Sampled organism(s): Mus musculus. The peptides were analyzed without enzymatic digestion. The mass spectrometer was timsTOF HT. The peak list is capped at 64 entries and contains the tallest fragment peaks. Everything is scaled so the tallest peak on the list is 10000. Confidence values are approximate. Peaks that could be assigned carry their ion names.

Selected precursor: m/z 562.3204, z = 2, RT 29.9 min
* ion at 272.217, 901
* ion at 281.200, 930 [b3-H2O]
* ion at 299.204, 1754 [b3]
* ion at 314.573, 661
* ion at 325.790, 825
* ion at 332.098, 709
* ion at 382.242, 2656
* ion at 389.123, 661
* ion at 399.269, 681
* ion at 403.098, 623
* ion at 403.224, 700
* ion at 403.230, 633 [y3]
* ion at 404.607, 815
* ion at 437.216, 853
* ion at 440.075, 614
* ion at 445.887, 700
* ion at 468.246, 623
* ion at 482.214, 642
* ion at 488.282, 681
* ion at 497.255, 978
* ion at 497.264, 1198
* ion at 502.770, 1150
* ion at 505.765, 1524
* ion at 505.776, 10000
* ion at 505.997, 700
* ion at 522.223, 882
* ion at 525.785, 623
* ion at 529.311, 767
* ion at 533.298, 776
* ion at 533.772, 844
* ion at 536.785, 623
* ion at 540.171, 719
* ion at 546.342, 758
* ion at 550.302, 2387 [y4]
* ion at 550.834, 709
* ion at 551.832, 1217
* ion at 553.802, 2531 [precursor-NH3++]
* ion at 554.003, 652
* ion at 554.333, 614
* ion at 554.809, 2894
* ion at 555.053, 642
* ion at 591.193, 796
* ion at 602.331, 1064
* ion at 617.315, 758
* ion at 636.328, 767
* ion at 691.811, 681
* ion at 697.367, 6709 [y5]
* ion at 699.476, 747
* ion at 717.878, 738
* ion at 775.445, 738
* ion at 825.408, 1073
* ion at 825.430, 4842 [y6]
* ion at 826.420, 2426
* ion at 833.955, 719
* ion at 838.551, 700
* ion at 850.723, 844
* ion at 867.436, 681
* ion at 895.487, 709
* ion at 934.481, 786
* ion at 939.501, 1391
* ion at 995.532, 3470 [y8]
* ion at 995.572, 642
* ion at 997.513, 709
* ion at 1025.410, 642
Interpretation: KGIQFFDRI
Match confidence: almost certain, 99%
Mods: none | Calculated mass: 1122.6186 Da | Share of listed intensity explained: 28% | Backbone bonds with an ion: 5 of 8